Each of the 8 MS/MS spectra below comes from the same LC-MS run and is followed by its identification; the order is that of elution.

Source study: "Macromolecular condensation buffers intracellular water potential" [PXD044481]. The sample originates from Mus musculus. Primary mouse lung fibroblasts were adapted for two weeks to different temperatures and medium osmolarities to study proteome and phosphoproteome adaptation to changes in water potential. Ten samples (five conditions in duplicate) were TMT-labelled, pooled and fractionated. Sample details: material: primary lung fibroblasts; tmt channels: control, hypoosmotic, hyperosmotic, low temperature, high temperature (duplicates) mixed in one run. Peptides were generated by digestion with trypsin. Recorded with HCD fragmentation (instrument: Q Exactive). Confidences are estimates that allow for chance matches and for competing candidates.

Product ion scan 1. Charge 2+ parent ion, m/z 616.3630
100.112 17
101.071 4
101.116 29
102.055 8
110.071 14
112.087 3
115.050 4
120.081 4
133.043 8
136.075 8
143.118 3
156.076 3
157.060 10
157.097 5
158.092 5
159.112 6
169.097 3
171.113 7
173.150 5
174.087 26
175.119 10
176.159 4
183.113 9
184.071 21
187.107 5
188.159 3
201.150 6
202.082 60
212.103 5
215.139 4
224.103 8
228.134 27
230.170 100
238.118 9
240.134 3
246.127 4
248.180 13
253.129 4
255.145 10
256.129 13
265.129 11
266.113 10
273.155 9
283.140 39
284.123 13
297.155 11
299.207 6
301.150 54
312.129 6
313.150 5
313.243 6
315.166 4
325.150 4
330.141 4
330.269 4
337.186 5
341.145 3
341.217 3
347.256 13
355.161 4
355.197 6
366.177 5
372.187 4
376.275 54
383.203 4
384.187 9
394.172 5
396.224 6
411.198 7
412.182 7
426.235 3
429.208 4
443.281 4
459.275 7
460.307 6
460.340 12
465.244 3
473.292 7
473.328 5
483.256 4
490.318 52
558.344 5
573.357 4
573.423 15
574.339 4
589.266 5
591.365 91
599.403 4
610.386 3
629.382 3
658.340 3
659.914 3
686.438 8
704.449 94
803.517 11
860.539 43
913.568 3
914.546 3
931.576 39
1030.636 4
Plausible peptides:
1) NSVAGVLTNK(+229.16) [near certain]
Matched peaks:
230.170	tag ion
704.449	y4
591.365	y3
202.082	b2
301.150	b3
376.275	y1
490.318	y2
860.539	y6
931.576	y7
283.140	b3-H2O
228.134	VAG internal
174.087	a2
184.071	b2-H2O
284.123	b3-NH3
803.517	y5
273.155	a3
686.438	y4-H2O
171.113	VA internal
411.198	b5-H2O
412.182	b5-NH3
473.292	y2-NH3
159.112	SV-CO internal
157.097	GV internal
187.107	SV internal
315.166	SVAG internal
429.208	b5
573.357	y3-H2O
215.139	LT internal
372.187	b4
574.339	y3-NH3
1030.636	y8
355.161	b4-NH3
913.568	y7-H2O
341.217	AGVL internal
143.118	VA-CO internal
169.097	SV-H2O internal
914.546	y7-NH3

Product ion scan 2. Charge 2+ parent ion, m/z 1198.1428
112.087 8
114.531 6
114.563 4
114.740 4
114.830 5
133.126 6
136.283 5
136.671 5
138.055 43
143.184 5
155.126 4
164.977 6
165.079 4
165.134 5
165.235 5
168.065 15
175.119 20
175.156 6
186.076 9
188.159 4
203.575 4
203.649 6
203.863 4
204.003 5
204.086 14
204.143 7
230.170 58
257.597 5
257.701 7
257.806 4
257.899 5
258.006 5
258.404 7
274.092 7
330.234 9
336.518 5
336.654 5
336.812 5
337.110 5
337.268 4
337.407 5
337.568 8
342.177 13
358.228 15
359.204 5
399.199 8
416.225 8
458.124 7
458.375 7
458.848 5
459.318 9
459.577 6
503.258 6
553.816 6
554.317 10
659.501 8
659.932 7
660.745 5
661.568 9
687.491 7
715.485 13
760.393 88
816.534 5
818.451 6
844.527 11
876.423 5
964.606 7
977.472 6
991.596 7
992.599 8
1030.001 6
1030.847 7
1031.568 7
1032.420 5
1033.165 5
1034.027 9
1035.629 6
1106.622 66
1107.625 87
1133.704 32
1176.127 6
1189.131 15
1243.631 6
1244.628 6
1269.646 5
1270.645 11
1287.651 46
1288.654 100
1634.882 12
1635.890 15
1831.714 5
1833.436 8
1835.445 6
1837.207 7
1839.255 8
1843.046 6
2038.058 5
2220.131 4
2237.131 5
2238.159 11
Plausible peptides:
1) (+229.16)-QK(+229.16)EFDPTITDGSLSGPSR via the M+2 peak [near certain]
Matched peaks:
1288.654	y13 13C
760.393	y8
1107.625	b5 13C
1106.622	b5
230.170	tag ion
1287.651	y13
175.119	y1
358.228	b1
342.177	y3-NH3
715.485	b2
844.527	b3
1270.645	y13-H2O 13C
330.234	a1
416.225	y4
399.199	y4-NH3
992.599	b4 13C
112.087	imm R-NH3
991.596	b4
687.491	a2
503.258	y5
1269.646	y13-H2O
359.204	y3
816.534	a3

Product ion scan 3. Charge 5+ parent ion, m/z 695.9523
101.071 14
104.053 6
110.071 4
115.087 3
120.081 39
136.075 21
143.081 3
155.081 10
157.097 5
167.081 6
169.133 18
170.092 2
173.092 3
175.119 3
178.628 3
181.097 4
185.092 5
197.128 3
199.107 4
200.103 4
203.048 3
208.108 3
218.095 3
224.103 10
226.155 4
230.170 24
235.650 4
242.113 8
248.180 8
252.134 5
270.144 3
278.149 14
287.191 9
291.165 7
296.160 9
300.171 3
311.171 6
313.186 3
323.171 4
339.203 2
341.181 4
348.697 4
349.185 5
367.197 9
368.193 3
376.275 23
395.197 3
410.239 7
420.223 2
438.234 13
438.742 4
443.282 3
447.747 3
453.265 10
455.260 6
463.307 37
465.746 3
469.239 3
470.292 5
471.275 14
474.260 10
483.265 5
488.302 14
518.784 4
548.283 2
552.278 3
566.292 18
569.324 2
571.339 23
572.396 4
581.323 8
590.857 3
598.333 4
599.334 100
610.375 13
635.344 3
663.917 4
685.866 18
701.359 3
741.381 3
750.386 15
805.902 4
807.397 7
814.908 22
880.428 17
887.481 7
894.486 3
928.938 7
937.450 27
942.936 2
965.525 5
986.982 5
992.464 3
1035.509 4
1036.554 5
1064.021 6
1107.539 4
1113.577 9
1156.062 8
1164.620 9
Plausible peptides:
1) (+229.16)-GPSQPPTAAQPSGPVNMEETRPEGGYFSK(+229.16) via the M+1 peak [near certain]
Matched peaks:
599.334	b4
120.081	imm F
463.307	y2
937.450	y14^2
230.170	tag ion
571.339	a4
376.275	y1
814.908	y12^2
136.075	imm Y
566.292	PPTAAQ internal
685.866	y10^2
169.133	PV-CO internal
880.428	y13^2
750.386	y11^2
471.275	b3
278.149	PPT-H2O internal
101.071	imm Q
438.234	PPTAA internal
610.375	y3
224.103	PSG-H2O internal
453.265	b3-H2O
155.081	GP internal
1113.577	y8
1164.620	b10
296.160	PPT internal
287.191	b1
367.197	PPTA internal
581.323	b4-H2O
242.113	PSG internal
1156.062	y19^2
887.481	y6
928.938	y14-NH3^2
1064.021	y17^2
104.053	imm M
167.081	PS-H2O internal
311.171	PVN internal
157.097	PS-CO internal
986.982	y15^2
1036.554	b9
185.092	PS internal
252.134	PTA-H2O internal
965.525	b8
1035.509	y16^2
1107.539	y18^2
199.107	PT internal
323.171	QPP internal
805.902	y12-H2O^2
341.181	PTAA internal
200.103	AQ internal
181.097	PT-H2O internal
270.144	PTA internal
635.344	y9^2
443.282	a3
197.128	PV internal
469.239	PTAAQ internal
173.092	TA internal
552.278	PSGPVN internal
894.486	b7
115.087	AA-CO internal
143.081	AA internal
368.193	AAQP internal
741.381	y11-H2O^2
548.283	y8-H2O^2

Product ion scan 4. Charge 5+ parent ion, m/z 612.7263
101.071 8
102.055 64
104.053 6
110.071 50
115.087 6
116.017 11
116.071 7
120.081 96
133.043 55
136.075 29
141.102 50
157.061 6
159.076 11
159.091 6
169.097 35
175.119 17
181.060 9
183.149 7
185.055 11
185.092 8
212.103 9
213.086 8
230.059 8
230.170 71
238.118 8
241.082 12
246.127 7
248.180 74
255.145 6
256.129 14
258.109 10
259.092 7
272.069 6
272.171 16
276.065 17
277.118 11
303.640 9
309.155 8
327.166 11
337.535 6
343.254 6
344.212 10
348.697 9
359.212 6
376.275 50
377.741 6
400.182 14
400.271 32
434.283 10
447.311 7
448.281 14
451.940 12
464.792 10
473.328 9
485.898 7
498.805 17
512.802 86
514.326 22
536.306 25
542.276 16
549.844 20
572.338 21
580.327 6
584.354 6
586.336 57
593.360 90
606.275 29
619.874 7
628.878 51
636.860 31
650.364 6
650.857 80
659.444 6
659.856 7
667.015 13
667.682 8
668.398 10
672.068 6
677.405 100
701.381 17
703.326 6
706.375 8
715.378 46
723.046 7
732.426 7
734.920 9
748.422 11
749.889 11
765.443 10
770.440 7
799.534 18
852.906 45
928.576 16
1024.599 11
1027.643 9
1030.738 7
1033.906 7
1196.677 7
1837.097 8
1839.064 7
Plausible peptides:
1) (+229.16)-ERPGLIEFEEC(+57.02)DPASAVEGIK(+229.16)PR via the M+2 peak [near certain]
Matched peaks:
677.405	y11^2
120.081	imm F
593.360	y9^2
512.802	b7^2
650.857	b9^2
230.170	tag ion
102.055	imm E
586.336	b8^2
133.043	imm C(cam)
628.878	y10^2
141.102	PA-CO internal
715.378	b10^2
852.906	b12^2
169.097	PA internal
400.271	y5^2
514.326	y7^2
549.844	y8^2
799.534	y5
276.065	C(+57.02)D internal
175.119	y1
928.576	y6
272.171	y2
448.281	b6^2
256.129	PAS internal
241.082	EE-H2O internal
451.940	y11^3
159.076	AS internal
277.118	EF internal
327.166	PASA internal
1024.599	b7
464.792	y6^2
668.398	y11-H2O^2
765.443	b5-NH3
734.920	y12^2
1027.643	y7
706.375	b10-H2O^2
185.092	DP-CO internal
213.086	DP internal
238.118	PAS-H2O internal
619.874	y10-H2O^2
259.092	EE internal
255.145	y2-NH3
584.354	y9-H2O^2
359.212	b1

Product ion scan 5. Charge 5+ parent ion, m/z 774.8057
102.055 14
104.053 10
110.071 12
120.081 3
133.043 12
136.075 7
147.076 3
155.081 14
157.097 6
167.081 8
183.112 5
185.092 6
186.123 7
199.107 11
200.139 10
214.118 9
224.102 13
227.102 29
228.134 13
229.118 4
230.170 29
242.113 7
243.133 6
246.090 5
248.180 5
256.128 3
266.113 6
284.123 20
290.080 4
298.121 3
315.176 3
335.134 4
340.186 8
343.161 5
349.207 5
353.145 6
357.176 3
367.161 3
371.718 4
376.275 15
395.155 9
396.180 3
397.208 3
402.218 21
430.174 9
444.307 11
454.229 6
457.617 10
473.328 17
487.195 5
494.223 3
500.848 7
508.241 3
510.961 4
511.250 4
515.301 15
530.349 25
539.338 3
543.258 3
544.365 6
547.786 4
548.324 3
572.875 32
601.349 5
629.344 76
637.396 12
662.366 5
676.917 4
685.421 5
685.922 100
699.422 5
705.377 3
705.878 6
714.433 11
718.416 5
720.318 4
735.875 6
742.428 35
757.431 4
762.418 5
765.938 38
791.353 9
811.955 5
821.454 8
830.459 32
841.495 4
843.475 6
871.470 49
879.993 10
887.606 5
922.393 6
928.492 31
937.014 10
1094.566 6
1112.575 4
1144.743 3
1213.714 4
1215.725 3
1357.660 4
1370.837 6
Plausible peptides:
1) (+229.16)-GDINIEGPSMNIEGPELNVEC(+57.02)PEGSLK(+229.16)GPK(+229.16) via the M+2 peak [very likely]
2) (+229.16)-GDINIEGPSMNIEGPELN(+0.98)VEC(+57.02)PEGSLK(+229.16)GPK(+229.16) via the M+1 peak [long shot]
The extra dalton could be deamidation or an isotope peak.
Matched peaks (first sequence):
685.922	y9^2
629.344	b4
871.470	b6
765.938	y10^2
742.428	b5
830.459	y11^2
572.875	y7^2
928.492	b7
227.102	PE internal
230.170	tag ion
530.349	y3
402.218	b2
284.123	EGP internal
473.328	y2
515.301	b3
376.275	y1
102.055	imm E
155.081	GP internal
224.102	GPS-H2O internal
228.134	IN internal
133.043	imm C(cam)
637.396	y8^2
714.433	a5
444.307	y4^2
199.107	PE-CO internal
104.053	imm M
457.617	y9^3
937.014	y13^2
200.139	IN-CO internal
879.993	y12^2
214.118	NV internal
430.174	PSMN internal
821.454	y11-H2O^2
340.186	PEL internal
167.081	PS-H2O internal
186.123	NV-CO internal
242.113	GPS internal
500.848	y5^2
544.365	y6^2
454.229	PELN internal
1370.837	y9
157.097	PS-CO internal
843.475	a6
185.092	PS internal
1094.566	b9-H2O
266.113	EGP-H2O internal
243.133	IE internal
601.349	a4
887.606	y4
343.161	DIN internal
246.090	MN internal
290.080	EC(+57.02) internal
1112.575	b9
841.495	PEGSLK(+229.16) internal
229.118	DI internal
757.431	y10-NH3^2
1357.660	b11
676.917	y9-H2O^2
510.961	y10^3
543.258	PSMNI internal
1144.743	y7
357.176	NIE internal
397.208	IEGP internal

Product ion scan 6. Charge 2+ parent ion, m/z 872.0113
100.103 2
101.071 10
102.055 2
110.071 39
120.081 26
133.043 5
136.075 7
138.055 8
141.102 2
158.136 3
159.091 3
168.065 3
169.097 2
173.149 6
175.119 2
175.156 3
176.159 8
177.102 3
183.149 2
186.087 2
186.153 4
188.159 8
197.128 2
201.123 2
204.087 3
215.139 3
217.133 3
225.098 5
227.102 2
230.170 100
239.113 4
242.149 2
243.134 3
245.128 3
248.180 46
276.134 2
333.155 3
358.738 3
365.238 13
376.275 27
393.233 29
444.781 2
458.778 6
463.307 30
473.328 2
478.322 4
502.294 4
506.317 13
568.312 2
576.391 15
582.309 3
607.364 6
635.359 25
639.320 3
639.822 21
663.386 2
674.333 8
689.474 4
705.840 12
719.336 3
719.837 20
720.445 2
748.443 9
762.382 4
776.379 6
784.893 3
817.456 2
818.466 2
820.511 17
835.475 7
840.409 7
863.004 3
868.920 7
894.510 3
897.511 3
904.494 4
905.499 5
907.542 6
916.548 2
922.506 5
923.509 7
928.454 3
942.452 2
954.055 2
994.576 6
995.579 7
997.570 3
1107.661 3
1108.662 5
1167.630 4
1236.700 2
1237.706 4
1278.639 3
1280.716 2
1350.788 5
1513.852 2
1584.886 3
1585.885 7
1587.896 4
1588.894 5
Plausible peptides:
1) (+229.16)-YLELSSPFLSK(+229.16) via the M+1 peak [near certain]
Matched peaks:
230.170	tag ion
463.307	y2
393.233	b1
376.275	y1
120.081	imm F
635.359	b3
820.511	y5
576.391	y3
506.317	b2
365.238	a1
748.443	b4
995.579	y7 13C
835.475	b5
923.509	b6 13C
136.075	imm Y
907.542	y6
607.364	a3
994.576	y7
1108.662	y8 13C
922.506	b6
905.499	b6-H2O 13C
904.494	b6-H2O
1237.706	y9 13C
478.322	a2
1107.661	y8
894.510	a6
720.445	a4
1236.700	y9
102.055	imm E

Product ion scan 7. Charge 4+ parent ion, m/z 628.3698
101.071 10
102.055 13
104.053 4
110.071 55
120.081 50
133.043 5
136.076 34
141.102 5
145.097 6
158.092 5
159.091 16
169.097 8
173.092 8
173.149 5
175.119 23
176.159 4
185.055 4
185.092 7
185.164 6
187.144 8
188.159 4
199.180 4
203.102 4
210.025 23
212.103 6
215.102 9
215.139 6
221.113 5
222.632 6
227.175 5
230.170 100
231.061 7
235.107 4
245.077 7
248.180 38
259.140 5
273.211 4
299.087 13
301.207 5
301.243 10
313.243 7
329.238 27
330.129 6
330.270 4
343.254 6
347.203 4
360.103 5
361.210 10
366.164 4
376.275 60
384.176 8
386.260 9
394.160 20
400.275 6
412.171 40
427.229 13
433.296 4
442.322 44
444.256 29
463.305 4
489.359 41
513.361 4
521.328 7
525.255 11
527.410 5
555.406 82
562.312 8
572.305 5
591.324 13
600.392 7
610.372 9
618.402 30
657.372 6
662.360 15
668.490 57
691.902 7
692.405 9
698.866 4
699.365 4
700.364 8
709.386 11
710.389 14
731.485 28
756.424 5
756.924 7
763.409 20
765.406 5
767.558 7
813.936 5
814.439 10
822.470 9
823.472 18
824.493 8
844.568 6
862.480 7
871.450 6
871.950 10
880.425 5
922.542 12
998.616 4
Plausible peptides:
1) (+229.16)-VLLLVDDEYK(+229.16)VTAFPATR via the M+2 peak [near certain]
Matched peaks:
230.170	tag ion
555.406	b3
668.490	b4
120.081	imm F
442.322	b2
136.076	imm Y
444.256	y4
329.238	b1
175.119	y1
763.409	y7
662.360	y6
102.055	imm E
427.229	y4-NH3
591.324	y5
871.950	y13^2 13C
301.243	a1
814.439	y12^2 13C
692.405	y10^2 13C
610.372	y9^2
862.480	y8
767.558	b5
691.902	y10^2
756.924	y11^2 13C
871.450	y13^2
222.632	y4^2
330.129	VDD internal
259.140	y2-NH3
813.936	y12^2
158.092	y1-NH3
527.410	a3
360.103	DDE internal
756.424	y11^2
347.203	y3

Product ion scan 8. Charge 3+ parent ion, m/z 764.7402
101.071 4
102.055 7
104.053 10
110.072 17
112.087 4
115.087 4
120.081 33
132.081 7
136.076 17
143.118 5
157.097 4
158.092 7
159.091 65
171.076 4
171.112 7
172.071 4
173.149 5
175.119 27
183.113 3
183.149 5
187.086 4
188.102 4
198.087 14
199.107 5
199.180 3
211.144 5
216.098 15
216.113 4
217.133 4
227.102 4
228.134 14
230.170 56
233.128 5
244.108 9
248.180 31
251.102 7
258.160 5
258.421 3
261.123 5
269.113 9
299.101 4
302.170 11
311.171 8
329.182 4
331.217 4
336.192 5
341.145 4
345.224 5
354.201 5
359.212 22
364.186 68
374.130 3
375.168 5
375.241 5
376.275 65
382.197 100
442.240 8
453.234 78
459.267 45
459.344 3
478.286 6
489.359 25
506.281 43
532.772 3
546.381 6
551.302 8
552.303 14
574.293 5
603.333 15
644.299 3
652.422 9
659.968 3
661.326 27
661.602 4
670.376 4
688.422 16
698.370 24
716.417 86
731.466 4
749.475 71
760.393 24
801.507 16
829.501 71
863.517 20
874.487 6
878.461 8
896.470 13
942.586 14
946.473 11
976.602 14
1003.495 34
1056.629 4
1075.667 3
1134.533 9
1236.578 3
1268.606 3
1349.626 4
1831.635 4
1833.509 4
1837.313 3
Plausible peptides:
1) (+229.16)-EFPLIINTMGWVSDNGLR via the M+1 peak [near certain]
Matched peaks:
716.417	b4
829.501	b5
159.091	imm W
230.170	tag ion
459.267	y4
506.281	b2
1003.495	y9
120.081	imm F
661.326	y6
175.119	y1
760.393	y7
359.212	b1
801.507	a5
688.422	a4
603.333	b3
942.586	b6
946.473	y8
104.053	imm M
1134.533	y10
442.240	y4-NH3
311.171	INT-H2O internal
102.055	imm E
158.092	y1-NH3
478.286	a2
574.293	y5
345.224	y3
329.182	INT internal
331.217	a1
1056.629	b7
1349.626	y12
112.087	imm R-NH3
644.299	y6-NH3
374.130	SDNG internal